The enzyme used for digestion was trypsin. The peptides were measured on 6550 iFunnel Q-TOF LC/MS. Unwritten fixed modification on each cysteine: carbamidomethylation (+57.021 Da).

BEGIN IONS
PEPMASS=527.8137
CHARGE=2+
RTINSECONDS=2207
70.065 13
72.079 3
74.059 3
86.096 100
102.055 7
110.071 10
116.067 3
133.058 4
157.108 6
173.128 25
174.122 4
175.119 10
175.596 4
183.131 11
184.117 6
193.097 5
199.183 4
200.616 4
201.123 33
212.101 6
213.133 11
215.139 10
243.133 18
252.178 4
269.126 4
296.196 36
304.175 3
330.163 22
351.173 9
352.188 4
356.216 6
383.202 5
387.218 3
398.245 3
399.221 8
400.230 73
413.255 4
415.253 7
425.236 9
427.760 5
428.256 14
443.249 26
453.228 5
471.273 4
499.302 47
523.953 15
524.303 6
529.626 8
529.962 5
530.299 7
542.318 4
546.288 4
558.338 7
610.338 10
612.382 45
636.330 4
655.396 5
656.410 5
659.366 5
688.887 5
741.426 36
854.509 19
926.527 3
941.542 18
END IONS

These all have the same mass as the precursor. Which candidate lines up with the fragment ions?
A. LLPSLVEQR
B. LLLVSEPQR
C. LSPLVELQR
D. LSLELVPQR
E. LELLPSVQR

D

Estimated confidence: near certain, 99%
Peak assignments: imm. L/I at 86.096, y3 at 400.230, y4 at 499.302, y5 at 612.382, y6 at 741.426, b3-H2O at 296.196, b2 at 201.123, b4 at 443.249, a2 at 173.128, internal SLE at 330.163, y7 at 854.509, y8 at 941.542, internal LE at 243.133, imm. P at 70.065, y1 at 175.119, internal LE-CO at 215.139, b4-H2O at 425.236, imm. E at 102.055, a4 at 415.253, internal LEL at 356.216, y1-H2O at 157.108, b6 at 655.396, y7^2 at 427.760, y3-NH3 at 383.202, y8^2 at 471.273, imm. V at 72.079